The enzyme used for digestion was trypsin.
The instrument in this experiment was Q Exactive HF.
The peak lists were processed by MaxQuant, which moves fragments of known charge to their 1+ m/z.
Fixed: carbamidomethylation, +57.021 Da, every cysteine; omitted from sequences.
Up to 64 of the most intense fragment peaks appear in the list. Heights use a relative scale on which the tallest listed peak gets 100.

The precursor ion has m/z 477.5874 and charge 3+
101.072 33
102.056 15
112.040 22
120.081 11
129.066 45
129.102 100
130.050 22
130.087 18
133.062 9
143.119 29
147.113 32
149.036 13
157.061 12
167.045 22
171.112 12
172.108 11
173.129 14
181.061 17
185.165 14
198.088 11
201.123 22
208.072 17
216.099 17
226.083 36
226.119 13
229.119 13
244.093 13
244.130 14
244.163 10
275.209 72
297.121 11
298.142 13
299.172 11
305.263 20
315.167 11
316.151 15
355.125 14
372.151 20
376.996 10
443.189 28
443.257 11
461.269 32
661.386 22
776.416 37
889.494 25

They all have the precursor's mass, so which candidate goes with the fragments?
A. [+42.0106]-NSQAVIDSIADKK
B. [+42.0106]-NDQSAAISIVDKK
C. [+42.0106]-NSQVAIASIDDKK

A
How many b and y ions does each candidate match? 10 for A, 3 for B and 7 for C.

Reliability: high, 90%
Peak labels:
mz,ion
101.07,Imm-Q
129.07,a1
129.10,y1-H2O
130.09,y1-NH3
143.12,internal AV-CO
147.11,y1
157.06,b1
171.11,internal AV
173.13,internal SI-CO
201.12,internal SI
216.10,a2
226.08,b2-H2O
229.12,internal ID
244.09,b2
244.13,internal DK
275.21,y2
298.14,internal IDS-H2O
299.17,internal QAV
315.17,internal ADK
316.15,internal IDS
355.13,b3-NH3
372.15,b3
443.19,b4
443.26,y4-H2O
461.27,y4
661.39,y6
776.42,y7
889.49,y8